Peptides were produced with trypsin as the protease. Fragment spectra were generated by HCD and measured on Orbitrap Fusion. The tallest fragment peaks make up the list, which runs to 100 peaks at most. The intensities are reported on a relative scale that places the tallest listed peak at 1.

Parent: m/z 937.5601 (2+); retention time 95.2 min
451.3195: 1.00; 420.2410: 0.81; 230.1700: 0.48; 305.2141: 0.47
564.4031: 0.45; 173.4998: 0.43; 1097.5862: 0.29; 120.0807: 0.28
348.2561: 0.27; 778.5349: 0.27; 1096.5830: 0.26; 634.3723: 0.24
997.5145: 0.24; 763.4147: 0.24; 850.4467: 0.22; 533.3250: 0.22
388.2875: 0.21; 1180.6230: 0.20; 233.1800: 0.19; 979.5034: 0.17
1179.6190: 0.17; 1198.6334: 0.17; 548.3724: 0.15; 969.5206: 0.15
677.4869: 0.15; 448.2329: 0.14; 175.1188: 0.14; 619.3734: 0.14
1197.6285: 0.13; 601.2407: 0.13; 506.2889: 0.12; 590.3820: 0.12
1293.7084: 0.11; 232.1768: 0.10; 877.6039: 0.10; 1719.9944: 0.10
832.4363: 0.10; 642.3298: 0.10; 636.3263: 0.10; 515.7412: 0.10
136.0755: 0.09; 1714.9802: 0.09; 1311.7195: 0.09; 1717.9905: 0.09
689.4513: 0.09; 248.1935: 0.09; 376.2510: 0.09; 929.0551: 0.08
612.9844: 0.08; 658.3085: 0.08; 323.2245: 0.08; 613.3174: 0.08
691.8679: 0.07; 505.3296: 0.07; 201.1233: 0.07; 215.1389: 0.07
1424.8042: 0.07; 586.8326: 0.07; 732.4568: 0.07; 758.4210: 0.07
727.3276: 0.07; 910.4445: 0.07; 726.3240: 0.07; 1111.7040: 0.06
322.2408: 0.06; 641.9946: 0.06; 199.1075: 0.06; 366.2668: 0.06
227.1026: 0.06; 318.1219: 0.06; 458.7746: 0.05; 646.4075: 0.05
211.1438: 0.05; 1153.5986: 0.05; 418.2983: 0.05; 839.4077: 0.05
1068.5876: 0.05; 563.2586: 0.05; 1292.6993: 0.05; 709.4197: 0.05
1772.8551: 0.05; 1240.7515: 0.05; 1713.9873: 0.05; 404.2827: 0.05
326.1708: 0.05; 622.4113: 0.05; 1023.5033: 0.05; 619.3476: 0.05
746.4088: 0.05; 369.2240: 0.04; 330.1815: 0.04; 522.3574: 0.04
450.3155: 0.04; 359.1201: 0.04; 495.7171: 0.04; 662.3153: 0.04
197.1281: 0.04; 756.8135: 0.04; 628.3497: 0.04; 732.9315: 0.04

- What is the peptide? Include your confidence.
  - (tmtpro)-DLTESFVTILK(tmtpro) | 99%

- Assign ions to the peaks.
  imm(F) at 120.0807, int LT-18 at 197.1281, int VT at 201.1233, int LT at 215.1389, tag ion at 305.2141, b1 at 420.2410, y1 at 451.3195, a2 at 505.3296, b2 at 533.3250, y2 at 564.4031, b3 at 634.3723, y3 at 677.4869, b4 at 763.4147, y4 at 778.5349, b5-18 at 832.4363, b5 at 850.4467, y5 at 877.6039, a6 at 969.5206, b6-18 at 979.5034, b6 at 997.5145, a7 at 1068.5876, b7 at 1096.5830, b7 13C at 1097.5862, y7 at 1111.7040, b8-18 at 1179.6190, b8-18 13C at 1180.6230, b8 at 1197.6285, b8 13C at 1198.6334, y8 at 1240.7515, b9-18 at 1292.6993

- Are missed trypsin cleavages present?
  None were missed.